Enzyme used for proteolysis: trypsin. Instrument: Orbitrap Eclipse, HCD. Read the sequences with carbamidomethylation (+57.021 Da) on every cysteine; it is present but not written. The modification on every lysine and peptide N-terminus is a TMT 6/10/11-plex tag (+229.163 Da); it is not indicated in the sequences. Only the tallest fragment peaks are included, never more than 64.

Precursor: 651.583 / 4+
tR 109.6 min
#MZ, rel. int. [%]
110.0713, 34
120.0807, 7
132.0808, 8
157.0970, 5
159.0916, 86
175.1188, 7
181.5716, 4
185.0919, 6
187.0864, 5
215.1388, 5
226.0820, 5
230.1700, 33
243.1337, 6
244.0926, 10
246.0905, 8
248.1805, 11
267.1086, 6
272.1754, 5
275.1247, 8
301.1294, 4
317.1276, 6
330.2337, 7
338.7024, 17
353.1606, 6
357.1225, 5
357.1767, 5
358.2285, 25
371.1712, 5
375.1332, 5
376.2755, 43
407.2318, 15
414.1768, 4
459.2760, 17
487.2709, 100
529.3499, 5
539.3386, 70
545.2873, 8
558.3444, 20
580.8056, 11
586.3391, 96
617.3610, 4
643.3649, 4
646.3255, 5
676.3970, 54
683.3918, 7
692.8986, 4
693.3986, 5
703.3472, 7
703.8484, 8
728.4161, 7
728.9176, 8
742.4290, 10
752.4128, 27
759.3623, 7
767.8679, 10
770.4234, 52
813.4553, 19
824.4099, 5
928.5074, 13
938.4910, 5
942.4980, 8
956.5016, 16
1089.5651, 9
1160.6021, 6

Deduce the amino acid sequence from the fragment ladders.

The 4+ precursor ion, m/z 651.583, has neutral mass 2602.303 Da.

The y series goes from the C-terminus, and its starting value is water plus a proton (19.018):
y1 376.2755: +357.2577 = K(+229.16)
y2 539.3386: +163.0631 = Y
y3 676.3970: +137.0584 = H
y4 813.4553: +137.0583 = H
y5 942.4980: +129.0427 = E
y6 1089.5651: +147.0671 = F
y7 1160.6021: +71.0370 = A
Spacing between the final y ion and MH+: 1442.71 = an unassigned stretch

Beginning at a proton (1.007), read the b ions from the N-terminus:
b1 358.2285: +357.2212 = Q with the terminal +229.16
b2 487.2709: +129.0424 = E
b3 586.3391: +99.0682 = V
b4 683.3918: +97.0527 = P
b5 770.4234: +87.0316 = S
b6 956.5016: +186.0782 = W

b 956.5016 plus y 1160.6021 differs from the neutral mass plus two protons by 487.21 = an unassigned stretch

Putting the steps together: QEVPSW[487.21 Da]AFEHHYK. This is not a full sequence.

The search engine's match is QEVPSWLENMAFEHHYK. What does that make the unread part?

Gap 487.21 -> LENM (487.210)
Its calculated mass is 2602.304 Da, and the precursor gives 2602.303.

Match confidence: near certain, 99%
Peak labels: {"487.2709": "b2", "586.3391": "b3", "159.0916": "Imm-W", "539.3386": "y2", "676.3970": "y3", "770.4234": "b5", "376.2755": "y1", "110.0713": "Imm-H", "230.1700": "tag ion", "752.4128": "b5-H2O", "358.2285": "b1", "558.3444": "a3", "813.4553": "y4", "338.7024": "y3(2+)", "459.2760": "a2", "956.5016": "b6", "407.2318": "y4(2+)", "928.5074": "a6", "580.8056": "y7(2+)", "742.4290": "a5", "244.0926": "internal EN", "767.8679": "y10(2+)", "1089.5651": "y6", "942.4980": "y5", "545.2873": "y6(2+)", "246.0905": "internal NM", "703.8484": "y9(2+) 13C", "275.1247": "internal HH", "683.3918": "b4", "330.2337": "a1", "120.0807": "Imm-F", "703.3472": "y9(2+)", "759.3623": "y10-NH3(2+)", "317.1276": "internal NMA", "185.0919": "internal PS", "243.1337": "internal LE", "267.1086": "internal EH", "1160.6021": "y7", "353.1606": "internal PSW-H2O", "357.1225": "internal ENM-H2O", "938.4910": "b6-H2O", "226.0820": "internal EN-H2O", "357.1767": "internal LEN", "215.1388": "internal LE-CO", "375.1332": "internal ENM", "371.1712": "internal PSW", "157.0970": "internal PS-CO", "646.3255": "y8(2+)", "824.4099": "y11(2+)", "414.1768": "internal FEH", "301.1294": "internal HY"}